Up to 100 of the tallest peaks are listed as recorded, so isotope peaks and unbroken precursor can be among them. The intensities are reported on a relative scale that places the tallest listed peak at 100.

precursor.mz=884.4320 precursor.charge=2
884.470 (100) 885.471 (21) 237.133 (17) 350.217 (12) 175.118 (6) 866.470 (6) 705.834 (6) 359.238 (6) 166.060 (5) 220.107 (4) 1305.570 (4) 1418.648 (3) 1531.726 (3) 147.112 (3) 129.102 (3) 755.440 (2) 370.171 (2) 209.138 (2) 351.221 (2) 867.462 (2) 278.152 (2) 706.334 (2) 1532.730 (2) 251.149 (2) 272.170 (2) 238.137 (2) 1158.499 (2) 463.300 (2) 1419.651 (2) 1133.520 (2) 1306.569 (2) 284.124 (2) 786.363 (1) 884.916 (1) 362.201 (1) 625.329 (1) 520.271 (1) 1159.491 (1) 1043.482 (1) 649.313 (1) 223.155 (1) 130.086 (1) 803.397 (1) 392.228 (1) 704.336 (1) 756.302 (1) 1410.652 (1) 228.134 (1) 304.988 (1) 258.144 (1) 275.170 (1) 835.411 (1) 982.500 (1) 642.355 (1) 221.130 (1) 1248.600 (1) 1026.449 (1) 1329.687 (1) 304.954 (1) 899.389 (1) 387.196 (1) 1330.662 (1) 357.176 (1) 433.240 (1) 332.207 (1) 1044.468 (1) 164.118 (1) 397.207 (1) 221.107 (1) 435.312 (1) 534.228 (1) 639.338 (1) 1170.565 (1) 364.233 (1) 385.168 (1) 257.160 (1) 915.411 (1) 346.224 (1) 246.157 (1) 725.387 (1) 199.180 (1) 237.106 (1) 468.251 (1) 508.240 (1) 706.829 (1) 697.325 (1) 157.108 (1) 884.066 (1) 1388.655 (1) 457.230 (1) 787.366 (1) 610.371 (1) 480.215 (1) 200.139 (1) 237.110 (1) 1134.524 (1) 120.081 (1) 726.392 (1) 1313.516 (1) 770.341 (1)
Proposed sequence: VHLLFDQEHESASQK, high, 99%
PTMs: none; Theoretical neutral mass: 1766.8588 Da; Intensity explained: 28%; Backbone bonds with an ion: 13 of 14; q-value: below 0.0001; Protein match: Rho GTPase-activating protein 29 (Arhgap29, Q8CGF1); Residues: 979-993; Order not shown by the fragments: V1-H2
Fragment ions: 147.112 -> y(1), 275.170 -> y(2), 362.201 -> y(3), 433.240 -> y(4), 520.271 -> y(5), 649.313 -> y(6), 786.363 -> y(7), 915.411 -> y(8), 1043.482 -> y(9), 1158.499 -> y(10), 1305.570 -> y(11), 1418.648 -> y(12), 1531.726 -> y(13), 237.133 -> b(2), 350.217 -> b(3), 463.300 -> b(4), 610.371 -> b(5), 725.387 -> b(6), 982.500 -> b(8), 1248.600 -> b(10), 129.102 -> y(1)-H2O, 130.086 -> y(1)-NH3, 257.160 -> y(2)-H2O, 258.144 -> y(2)-NH3, 1026.449 -> y(9)-NH3, 332.207 -> b(3)-H2O, 1388.655 -> b(12)-H2O, 209.138 -> a(2), 223.155 -> int. HL-CO, 251.149 -> int. HL, 364.233 -> int. HLL, 120.081 -> imm. F, 238.137 -> b(2) iso1, 351.221 -> b(3) iso1, 726.392 -> b(6) iso1, 787.366 -> y(7) iso1, 1306.569 -> y(11) iso1, 1419.651 -> y(12) iso1, 1532.730 -> y(13) iso1

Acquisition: The specimen is from Mus musculus. Sample details: material: male germ cells; fraction: fraction 1. Proteins were cut into peptides with trypsin. Note that the data were acquired on Q Exactive HF with HCD fragmentation.